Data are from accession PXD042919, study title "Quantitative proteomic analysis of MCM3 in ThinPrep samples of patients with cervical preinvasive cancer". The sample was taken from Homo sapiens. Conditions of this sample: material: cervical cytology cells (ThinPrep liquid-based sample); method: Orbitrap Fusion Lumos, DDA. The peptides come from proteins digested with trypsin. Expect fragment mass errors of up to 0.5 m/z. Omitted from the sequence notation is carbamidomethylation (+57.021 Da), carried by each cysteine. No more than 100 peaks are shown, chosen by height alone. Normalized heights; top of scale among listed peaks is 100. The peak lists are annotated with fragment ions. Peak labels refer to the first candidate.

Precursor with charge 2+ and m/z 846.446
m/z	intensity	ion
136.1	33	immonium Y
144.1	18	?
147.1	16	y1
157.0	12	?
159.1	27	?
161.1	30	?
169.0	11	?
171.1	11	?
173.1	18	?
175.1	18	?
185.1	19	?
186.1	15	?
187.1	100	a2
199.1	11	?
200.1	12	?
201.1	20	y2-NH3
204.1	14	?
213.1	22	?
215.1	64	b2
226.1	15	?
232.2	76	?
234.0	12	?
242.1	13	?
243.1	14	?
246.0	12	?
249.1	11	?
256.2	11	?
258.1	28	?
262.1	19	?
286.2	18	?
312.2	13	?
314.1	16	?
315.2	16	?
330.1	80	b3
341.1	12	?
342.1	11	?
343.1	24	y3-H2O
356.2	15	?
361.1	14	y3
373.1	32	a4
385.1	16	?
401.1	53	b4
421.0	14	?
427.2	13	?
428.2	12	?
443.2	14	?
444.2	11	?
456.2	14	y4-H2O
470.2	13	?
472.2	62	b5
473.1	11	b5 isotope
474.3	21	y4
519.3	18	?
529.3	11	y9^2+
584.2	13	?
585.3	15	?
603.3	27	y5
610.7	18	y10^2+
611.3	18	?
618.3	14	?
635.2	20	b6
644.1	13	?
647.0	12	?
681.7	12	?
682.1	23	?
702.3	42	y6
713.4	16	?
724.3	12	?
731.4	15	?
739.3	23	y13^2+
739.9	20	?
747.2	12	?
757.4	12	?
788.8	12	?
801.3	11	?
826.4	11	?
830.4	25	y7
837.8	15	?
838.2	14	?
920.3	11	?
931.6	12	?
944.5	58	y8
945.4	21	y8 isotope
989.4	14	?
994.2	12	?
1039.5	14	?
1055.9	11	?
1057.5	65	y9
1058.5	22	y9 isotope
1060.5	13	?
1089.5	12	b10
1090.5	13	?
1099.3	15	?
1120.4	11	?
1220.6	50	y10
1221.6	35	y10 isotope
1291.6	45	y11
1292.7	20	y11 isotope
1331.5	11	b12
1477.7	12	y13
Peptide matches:
- DVDAAYLNKVELE(+14.02)AK: 70%
- DVDAAYLNKVELEAK(+14.02): 15%
These differ only in where the modification sits.
Source protein: Keratin, type II cytoskeletal 4 (KRT4, P19013) | Protein positions: 247-261